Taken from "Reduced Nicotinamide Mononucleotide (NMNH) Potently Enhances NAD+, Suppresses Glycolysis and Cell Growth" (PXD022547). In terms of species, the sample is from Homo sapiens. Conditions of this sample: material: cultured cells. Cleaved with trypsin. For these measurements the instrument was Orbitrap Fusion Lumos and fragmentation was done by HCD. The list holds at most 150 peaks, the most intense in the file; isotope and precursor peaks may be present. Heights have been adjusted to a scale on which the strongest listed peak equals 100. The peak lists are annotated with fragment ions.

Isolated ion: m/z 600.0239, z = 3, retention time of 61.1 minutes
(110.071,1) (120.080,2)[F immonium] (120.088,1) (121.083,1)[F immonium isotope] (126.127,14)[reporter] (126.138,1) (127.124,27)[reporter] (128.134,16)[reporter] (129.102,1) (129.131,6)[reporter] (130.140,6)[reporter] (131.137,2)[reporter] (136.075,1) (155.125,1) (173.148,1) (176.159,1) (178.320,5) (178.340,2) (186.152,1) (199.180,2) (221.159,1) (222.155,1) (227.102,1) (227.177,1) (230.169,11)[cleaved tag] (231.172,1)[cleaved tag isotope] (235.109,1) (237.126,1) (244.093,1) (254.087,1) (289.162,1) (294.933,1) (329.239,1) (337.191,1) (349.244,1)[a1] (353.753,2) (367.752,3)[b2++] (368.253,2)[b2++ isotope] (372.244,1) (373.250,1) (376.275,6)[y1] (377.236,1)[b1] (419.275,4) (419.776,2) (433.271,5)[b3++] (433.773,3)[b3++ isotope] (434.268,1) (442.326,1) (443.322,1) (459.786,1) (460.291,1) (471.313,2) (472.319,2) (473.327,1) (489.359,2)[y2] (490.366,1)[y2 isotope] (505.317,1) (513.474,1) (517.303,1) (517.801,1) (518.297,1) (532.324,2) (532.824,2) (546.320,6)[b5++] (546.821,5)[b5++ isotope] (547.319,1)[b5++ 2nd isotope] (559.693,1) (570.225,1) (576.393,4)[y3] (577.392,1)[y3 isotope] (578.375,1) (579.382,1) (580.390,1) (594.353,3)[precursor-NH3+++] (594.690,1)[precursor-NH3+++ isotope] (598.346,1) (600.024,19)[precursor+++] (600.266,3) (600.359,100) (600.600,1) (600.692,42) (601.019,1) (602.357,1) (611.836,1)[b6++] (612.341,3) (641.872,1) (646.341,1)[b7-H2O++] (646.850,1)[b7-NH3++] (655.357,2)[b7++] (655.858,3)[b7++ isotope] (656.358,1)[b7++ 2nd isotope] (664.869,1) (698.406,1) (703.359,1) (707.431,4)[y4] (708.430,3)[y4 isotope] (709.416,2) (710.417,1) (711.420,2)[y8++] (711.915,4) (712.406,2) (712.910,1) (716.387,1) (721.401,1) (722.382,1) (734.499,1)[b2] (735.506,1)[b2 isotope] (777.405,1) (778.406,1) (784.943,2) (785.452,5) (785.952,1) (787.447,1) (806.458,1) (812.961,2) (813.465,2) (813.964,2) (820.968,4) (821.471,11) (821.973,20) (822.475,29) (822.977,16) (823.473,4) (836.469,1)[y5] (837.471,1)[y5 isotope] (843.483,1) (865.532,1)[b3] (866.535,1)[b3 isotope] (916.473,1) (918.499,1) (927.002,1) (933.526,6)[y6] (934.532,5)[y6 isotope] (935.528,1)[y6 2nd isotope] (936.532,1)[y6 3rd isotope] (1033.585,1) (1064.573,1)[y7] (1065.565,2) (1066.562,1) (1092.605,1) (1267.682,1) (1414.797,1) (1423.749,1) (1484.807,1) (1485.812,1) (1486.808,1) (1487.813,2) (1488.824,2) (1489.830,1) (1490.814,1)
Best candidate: [TMT6plex]-FK[TMT6plex]MPEMSIK[TMT6plex] (confidence 99%)
Mods: a TMT 6/10/11-plex tag on the N-terminus, a TMT 6/10/11-plex tag on K2 and a TMT 6/10/11-plex tag on K9; Chemical formula: C74[13C]12H143N14[15N]3O19S2; Calculated mass: 1797.0501 Da; Error: -0.1 ppm; Matched intensity: 36%; From protein: Neuroblast differentiation-associated protein AHNAK (AHNAK, Q09666); Protein's organism: Homo sapiens; Residues the ladder does not order: none